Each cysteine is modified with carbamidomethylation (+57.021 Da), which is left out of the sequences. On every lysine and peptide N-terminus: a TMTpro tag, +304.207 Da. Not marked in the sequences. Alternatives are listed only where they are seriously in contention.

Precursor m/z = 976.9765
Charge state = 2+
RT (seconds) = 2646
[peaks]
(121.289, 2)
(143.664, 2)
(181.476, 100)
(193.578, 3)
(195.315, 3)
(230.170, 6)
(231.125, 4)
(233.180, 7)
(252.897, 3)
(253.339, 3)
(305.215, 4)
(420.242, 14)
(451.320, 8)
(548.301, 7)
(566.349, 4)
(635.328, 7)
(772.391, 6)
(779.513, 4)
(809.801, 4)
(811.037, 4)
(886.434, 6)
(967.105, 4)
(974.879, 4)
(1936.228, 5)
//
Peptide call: DQSHNENEEDK
Assignment confidence: very strong, 99%
Modifications: only the fixed ones | Matched intensity: 26% | Bond coverage: 7 of 10 | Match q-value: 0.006 | Observed mass: 1951.938 Da | Residues whose order the peaks leave open: E6-E9
Fragment annotation: 305.215 (cleaved tag); 420.242 (b1+); 451.320 (y1+); 548.301 (b2+); 566.349 (y2+); 635.328 (b3+); 772.391 (b4+); 886.434 (b5+)

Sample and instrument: The study covers Homo sapiens and Mus musculus. Sample details: run type: fraction series; material: hippocampus; tmt channels: wild type and Crbn knockout mice (4 each); fraction: 14. The digestion used trypsin. Acquired on Orbitrap Eclipse with HCD.